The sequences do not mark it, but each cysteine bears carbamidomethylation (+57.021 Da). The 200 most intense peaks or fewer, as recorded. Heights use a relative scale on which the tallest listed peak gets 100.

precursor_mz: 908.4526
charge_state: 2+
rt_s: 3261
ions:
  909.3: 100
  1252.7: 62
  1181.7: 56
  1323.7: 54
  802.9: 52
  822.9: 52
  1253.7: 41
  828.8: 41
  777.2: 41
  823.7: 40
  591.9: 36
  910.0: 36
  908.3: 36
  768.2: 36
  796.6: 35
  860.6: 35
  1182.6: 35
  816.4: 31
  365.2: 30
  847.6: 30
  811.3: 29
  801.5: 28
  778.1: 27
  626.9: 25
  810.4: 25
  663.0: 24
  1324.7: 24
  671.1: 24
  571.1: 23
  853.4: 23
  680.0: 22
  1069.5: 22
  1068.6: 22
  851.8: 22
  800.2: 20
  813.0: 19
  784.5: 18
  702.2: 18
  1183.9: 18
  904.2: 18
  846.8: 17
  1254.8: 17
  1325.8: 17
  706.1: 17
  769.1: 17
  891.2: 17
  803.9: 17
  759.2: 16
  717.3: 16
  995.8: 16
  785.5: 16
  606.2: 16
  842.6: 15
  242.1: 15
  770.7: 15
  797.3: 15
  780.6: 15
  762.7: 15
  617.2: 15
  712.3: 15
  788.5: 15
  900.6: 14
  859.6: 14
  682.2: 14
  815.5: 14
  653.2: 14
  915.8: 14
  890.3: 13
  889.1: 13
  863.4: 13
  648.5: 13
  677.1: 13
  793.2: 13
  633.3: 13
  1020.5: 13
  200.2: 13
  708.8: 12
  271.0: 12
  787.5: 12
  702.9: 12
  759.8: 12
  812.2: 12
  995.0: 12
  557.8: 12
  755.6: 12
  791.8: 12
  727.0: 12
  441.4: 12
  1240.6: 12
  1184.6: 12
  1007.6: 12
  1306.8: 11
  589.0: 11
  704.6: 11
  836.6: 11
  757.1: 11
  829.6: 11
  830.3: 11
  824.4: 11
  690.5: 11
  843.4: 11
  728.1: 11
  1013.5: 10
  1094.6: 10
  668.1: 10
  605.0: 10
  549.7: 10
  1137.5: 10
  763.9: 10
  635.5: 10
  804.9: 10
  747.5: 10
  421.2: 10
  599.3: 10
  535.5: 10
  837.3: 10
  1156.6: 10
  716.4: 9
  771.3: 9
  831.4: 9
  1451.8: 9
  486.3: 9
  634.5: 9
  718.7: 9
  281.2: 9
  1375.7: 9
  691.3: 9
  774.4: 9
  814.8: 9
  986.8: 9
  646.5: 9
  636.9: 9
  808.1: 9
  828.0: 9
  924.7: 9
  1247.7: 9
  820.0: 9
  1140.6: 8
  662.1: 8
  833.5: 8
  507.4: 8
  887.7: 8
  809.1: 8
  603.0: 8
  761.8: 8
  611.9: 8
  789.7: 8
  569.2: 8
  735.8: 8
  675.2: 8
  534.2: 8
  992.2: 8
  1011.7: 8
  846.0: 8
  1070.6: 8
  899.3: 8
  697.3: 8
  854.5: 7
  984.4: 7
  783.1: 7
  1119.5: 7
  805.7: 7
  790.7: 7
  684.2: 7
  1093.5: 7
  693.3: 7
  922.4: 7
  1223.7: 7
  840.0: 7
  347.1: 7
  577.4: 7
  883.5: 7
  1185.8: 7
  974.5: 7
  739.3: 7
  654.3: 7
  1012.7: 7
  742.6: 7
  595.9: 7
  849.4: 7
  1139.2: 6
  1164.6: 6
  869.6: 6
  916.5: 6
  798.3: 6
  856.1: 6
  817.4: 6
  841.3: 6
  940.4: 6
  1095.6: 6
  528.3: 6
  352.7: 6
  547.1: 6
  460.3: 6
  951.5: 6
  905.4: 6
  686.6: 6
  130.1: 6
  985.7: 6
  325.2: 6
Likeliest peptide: AQIQQFHSQIAAQTSAS - 98%
PTMs: none; Chemical formula: C77H122N24O27; Precursor error: -0.3 ppm; Matched intensity: 17%; Bonds covered: 12 of 16; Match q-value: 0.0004; Protein's organism: Homo sapiens
Marked peaks:
365.2 → y4
635.5 → y7
1247.7 → y12
1375.7 → y13
200.2 → b2
441.4 → b4
716.4 → b6
853.4 → b7
940.4 → b8
1068.6 → b9
1181.7 → b10
1252.7 → b11
626.9 → b11++
1323.7 → b12
1451.8 → b13
777.2 → b14++
854.5 → b7 isotope
1182.6 → b10 isotope
1253.7 → b11 isotope
1324.7 → b12 isotope

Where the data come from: Derived from Homo sapiens. Sample details: strain: HEK293 Flp-In T-REx; material: centrosome-nucleus complexes; extract: streptavidin pull-down (BioID). The digestion used trypsin. Instrument used: Orbitrap Fusion. Fragmentation used: CID. Fragments were measured at unit resolution, so match them within 0.5 m/z.